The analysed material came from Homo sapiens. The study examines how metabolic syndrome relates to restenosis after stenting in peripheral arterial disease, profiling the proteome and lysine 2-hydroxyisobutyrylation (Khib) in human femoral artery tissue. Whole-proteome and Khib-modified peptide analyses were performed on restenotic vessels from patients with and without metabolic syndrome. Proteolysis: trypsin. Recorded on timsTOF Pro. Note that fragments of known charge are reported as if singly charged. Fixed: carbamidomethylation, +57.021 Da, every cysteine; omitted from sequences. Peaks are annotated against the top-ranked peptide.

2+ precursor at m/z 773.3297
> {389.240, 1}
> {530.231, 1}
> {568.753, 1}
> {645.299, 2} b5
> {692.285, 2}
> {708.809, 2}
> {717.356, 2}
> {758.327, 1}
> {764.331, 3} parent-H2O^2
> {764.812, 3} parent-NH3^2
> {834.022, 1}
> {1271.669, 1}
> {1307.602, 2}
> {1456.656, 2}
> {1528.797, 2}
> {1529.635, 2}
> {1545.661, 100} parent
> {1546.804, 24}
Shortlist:
* KCELNCQAM[Oxidation]GYR (confidence 60%)
Precursor neutral mass: 1544.645 Da